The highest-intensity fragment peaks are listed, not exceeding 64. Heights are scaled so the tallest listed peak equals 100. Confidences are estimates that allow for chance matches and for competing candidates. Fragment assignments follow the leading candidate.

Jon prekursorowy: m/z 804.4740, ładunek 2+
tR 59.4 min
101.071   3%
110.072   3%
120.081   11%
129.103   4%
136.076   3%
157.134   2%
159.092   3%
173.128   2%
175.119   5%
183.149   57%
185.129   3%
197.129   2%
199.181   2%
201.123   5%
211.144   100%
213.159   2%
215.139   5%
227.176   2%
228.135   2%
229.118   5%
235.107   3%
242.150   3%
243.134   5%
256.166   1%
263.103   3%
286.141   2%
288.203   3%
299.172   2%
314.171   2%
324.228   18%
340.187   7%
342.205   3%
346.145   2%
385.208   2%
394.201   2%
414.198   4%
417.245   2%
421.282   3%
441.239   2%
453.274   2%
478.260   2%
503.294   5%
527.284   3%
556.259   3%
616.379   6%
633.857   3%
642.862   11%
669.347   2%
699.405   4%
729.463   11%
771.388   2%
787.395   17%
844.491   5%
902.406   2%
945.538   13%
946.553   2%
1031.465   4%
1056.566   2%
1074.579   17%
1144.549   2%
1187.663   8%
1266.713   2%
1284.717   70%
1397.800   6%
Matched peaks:
175.119,y1
288.203,y2
503.294,y4
616.379,y5
729.463,y6
844.491,y7
945.538,y8
1074.579,y9
1187.663,y10
1284.717,y11
642.862,y11 2+
1397.800,y12
699.405,y12 2+
211.144,b2
324.228,b3
421.282,b4
1056.566,y9-H2O
1266.713,y11-H2O
633.857,y11-H2O 2+
183.149,a2
173.128,internal LS-CO
199.181,internal LL-CO
201.123,internal LS
215.139,internal IE-CO
227.176,internal LL
229.118,internal DI
242.150,internal QL
243.134,internal IE
340.187,internal PIE
342.205,internal DIL
453.274,internal LPIE
556.259,internal PIETD
669.347,internal PIETDI
101.071,immonium Q
Match: PLLPIETDILSQLR
How sure: 99%
Formula: C73H126N18O22; Theoretical neutral mass: 1606.9294 Da; Observed mass: 1606.933 Da; Termini: one end was not made by the enzyme; Order not shown by the fragments: P1-L2, S11-Q12

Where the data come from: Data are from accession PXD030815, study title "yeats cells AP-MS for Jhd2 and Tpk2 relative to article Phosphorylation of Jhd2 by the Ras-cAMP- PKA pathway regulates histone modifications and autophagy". The sample under study is from Saccharomyces cerevisiae. Experimental condition: material: affinity-purified protein complexes from cell lysate; medium: YPD rich medium; time: grown to OD600 1.0; extract: anti-FLAG or IgG bead affinity purification, on-bead trypsin digest. Digested with trypsin. Acquired on Q Exactive HF with HCD.